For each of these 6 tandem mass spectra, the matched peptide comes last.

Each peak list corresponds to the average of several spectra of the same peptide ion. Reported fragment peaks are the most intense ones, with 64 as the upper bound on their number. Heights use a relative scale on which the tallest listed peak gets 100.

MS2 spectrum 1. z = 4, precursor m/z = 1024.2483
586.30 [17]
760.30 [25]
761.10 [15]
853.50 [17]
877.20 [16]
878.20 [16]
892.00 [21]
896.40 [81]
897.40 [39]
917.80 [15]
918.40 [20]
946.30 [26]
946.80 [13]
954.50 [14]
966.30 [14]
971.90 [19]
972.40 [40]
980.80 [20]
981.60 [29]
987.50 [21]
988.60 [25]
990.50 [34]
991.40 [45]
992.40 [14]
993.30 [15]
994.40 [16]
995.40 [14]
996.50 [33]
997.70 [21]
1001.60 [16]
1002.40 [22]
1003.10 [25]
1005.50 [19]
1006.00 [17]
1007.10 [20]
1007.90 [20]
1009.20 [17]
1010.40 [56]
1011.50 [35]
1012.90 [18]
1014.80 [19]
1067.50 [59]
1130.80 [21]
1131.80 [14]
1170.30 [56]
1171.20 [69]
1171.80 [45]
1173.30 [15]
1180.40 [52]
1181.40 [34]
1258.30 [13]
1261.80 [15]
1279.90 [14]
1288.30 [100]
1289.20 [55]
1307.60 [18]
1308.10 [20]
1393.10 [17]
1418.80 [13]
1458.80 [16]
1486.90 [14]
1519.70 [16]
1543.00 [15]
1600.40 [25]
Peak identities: y7+ at 896.40, y8+ at 1010.40, y13+ at 1519.70, y13++ at 760.30, y19++ at 1067.50, y21++ at 1171.80, y25++ at 1418.80, y25+++ at 946.30, y27+++ at 1012.90, y31+++ at 1170.30, b5+ at 586.30, b15++ at 877.20, b20++ at 1130.80, b23++ at 1288.30, b25++ at 1393.10, b26+++ at 972.40, b27+++ at 991.40, b28++ at 1543.00, b34+++ at 1261.80, b35+++ at 1307.60, y8-NH3+ at 993.30, y10+ or b21++ at 1180.40, y7+ iso1 at 897.40, y8+ iso1 at 1011.50
Candidate: C[Pyro-carbamidomethyl]KEGKPVYISLPHFLHASPDVSEPIEGLNPNEDEHR
Confidence: 90%
Modified residues: cyclised carbamidomethylation on C1 | Explained intensity: 50% | Species: Rattus norvegicus

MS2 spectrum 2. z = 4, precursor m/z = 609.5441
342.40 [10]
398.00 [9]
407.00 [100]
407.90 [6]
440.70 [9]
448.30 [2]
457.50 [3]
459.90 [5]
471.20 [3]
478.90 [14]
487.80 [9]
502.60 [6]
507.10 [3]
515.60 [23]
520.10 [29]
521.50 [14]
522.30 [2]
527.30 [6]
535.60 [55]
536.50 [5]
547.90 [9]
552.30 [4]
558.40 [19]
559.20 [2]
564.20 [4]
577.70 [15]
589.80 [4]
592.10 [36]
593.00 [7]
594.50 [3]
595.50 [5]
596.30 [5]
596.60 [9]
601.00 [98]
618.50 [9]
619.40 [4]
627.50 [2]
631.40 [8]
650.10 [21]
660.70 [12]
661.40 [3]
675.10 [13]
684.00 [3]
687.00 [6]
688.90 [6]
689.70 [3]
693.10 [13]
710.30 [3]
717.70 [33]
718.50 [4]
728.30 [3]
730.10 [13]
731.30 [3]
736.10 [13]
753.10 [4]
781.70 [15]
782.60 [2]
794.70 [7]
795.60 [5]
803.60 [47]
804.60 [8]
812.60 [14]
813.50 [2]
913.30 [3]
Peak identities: y5+ at 527.30, y6++ at 342.40, y7++ at 407.00, y10++ at 535.60, y11++ at 592.10, y12++ at 660.70, y12+++ at 440.70, y13++ at 688.90, y14++ at 717.70, y14+++ at 478.90, y16++ at 781.70, b6-H2O+ at 728.30, b12-H2O++ at 618.50, b13-H2O++ at 675.10, b16-H2O++ at 803.60, y16+++ or b10-H2O++ at 521.50, b16++ or y7+ at 812.60
Candidate: ETEEKEQGAGGHLGAEERPTGPR
Confidence: 99%
Modified residues: none | Explained intensity: 49%

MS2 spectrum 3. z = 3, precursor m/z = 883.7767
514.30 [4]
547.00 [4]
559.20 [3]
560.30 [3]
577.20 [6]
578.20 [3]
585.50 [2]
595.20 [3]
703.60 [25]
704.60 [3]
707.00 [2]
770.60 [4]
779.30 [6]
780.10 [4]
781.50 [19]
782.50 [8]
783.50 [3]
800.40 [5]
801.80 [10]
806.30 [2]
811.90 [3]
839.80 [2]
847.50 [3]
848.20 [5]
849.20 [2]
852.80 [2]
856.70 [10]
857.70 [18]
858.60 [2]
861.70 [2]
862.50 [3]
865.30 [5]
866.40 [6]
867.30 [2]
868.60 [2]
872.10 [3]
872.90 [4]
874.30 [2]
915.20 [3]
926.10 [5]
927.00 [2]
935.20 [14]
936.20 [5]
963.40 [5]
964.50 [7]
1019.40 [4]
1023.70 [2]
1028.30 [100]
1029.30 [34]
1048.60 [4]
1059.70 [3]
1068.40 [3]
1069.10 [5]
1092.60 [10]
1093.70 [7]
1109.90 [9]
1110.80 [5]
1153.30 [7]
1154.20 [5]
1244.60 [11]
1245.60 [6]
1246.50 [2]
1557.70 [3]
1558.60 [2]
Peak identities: y4+ at 514.30, y5+ at 585.50, y7+ at 781.50, y10+ at 1092.60, y13++ at 703.60, y15++ at 801.80, y17++ at 915.20, y19++ at 1028.30, y20++ at 1109.90, y21++ at 1153.30, b5+ at 595.20, b9+ at 1048.60, b11+ at 1244.60, b14+ at 1557.70, b17++ at 935.20, y8-H2O+ at 862.50, b5-H2O+ at 577.20, y7+ iso1 at 782.50, y10+ iso1 at 1093.70, b11+ iso1 at 1245.60, b14+ iso1 at 1558.60
Candidate: DTQSYPEARPVPSEPDVPVAPLER
Confidence: 90%
Modified residues: none | Explained intensity: 56% | Species: Rattus norvegicus

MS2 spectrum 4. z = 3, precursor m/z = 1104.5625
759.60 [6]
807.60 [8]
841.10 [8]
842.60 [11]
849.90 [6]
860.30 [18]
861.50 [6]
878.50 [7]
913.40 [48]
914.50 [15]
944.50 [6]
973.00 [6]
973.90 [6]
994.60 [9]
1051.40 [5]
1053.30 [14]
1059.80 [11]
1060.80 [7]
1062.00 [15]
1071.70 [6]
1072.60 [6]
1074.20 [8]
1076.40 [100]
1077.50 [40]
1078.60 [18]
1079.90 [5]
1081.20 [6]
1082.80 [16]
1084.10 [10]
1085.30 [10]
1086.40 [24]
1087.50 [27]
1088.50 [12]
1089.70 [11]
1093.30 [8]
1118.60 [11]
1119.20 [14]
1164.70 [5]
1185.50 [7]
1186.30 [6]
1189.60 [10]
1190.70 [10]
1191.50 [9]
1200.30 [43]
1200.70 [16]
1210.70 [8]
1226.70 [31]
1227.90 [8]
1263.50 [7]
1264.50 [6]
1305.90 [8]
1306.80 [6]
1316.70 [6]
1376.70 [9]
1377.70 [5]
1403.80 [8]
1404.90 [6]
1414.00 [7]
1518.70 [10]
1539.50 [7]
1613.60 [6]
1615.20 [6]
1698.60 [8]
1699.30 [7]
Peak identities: y7+ at 913.40, y8+ at 1076.40, y9+ at 1189.60, y13+ at 1613.60, y13++ at 807.60, y17++ at 1051.40, y21++ at 1226.70, y23++ at 1305.90, b10+ at 860.30, b14+ at 1210.70, b18+ at 1698.60, b18++ at 849.90, b22++ at 1062.00, b23++ at 1118.60, b24++ at 1200.30, b29++ at 1518.70, y7+ iso1 at 914.50, y8+ iso1 at 1077.50
Candidate: AAMAAAQSGTPGPVFVELPLDVLYPYFMVEK
Confidence: 90%
Modified residues: none | Explained intensity: 48%

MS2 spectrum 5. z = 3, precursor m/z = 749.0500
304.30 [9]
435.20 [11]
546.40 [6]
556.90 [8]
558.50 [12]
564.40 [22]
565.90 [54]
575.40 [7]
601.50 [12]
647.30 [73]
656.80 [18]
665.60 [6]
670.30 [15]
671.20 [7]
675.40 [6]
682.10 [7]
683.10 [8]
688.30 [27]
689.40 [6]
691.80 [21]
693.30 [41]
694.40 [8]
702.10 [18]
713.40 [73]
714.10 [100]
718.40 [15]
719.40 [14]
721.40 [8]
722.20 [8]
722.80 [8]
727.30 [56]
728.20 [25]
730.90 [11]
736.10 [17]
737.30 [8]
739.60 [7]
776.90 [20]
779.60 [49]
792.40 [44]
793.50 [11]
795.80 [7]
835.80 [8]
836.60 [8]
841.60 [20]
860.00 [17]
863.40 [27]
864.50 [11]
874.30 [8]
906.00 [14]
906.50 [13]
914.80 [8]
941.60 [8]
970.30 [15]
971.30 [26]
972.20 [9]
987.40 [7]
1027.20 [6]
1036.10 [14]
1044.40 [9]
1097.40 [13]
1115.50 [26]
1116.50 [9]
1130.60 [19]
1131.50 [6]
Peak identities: y3+ at 435.20, y4+ at 564.40, y5+ at 693.30, y6+ at 792.40, y7+ at 863.40, y10+ at 1130.60, y10++ at 565.90, y11++ at 601.50, y12++ at 665.60, y13++ at 730.90, y14++ at 779.60, y15++ at 835.80, b6+ at 575.40, b7+ at 688.30, b11+ at 1115.50, b11++ at 558.50, b14++ at 691.80, b15++ at 727.30, b16++ at 776.90, b17++ at 841.60, b20++ at 1036.10, y5-H2O+ at 675.40, y10-H2O++ at 556.90, b14-H2O++ at 683.10, b15-H2O++ at 718.40, b20-H2O++ at 1027.20, y2+ or b3+ at 304.30, b18++ or y17-H2O++ at 906.00, b7+ iso1 at 689.40, y5+ iso1 at 694.40, y6+ iso1 at 793.50, y7+ iso1 at 864.50, b11+ iso1 at 1116.50, y10+ iso1 at 1131.50
Candidate: FVGLGTLPMQAPGLAVEEMER
Confidence: 99%
Modified residues: none | Explained intensity: 53% | Species: Rattus norvegicus

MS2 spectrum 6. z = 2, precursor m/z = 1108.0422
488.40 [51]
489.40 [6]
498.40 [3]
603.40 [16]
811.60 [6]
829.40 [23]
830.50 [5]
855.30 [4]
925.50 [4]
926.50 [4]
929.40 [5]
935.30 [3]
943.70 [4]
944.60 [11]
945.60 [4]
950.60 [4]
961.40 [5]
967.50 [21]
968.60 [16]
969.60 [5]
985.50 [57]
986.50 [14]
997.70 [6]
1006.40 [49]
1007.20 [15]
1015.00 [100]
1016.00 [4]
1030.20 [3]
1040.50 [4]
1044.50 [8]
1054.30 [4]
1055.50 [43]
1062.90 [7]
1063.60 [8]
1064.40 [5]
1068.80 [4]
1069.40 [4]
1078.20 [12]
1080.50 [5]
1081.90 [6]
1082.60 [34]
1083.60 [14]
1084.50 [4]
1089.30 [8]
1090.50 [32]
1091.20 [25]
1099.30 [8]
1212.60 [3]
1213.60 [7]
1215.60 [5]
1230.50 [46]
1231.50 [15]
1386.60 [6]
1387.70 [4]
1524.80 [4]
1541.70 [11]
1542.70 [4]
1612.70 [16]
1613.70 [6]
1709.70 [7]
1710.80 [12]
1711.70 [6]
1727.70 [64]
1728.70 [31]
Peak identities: y4+ at 488.40, y5+ at 603.40, y7+ at 829.40, y8+ at 985.50, y10+ at 1215.60, y17++ at 1015.00, b11+ at 1230.50, b12+ at 1386.60, b14+ at 1612.70, b15+ at 1727.70, y8-H2O+ at 967.50, y18-H2O++ at 1063.60, b8-NH3+ at 855.30, b11-H2O+ at 1212.60, b11-NH3+ at 1213.60, b15-H2O+ at 1709.70, b15-NH3+ at 1710.80, p-H2O++ at 1099.30, y4+ iso1 at 489.40, y7+ iso1 at 830.50, y8-H2O+ iso1 at 968.60, y8+ iso1 at 986.50, b11+ iso1 at 1231.50, b12+ iso1 at 1387.70, b14+ iso1 at 1613.70, b15-NH3+ iso1 at 1711.70, b15+ iso1 at 1728.70
Candidate: ADC[Carbamidomethyl]IINANKDDRPEDLSLR
Confidence: 90%
Modified residues: carbamidomethylation on C3 | Explained intensity: 60% | Species: Rattus norvegicus

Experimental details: The biological material was derived from Rattus norvegicus. MS2 fragmentation method: CID. Low-resolution MS/MS; allow 0.5 m/z on fragment masses.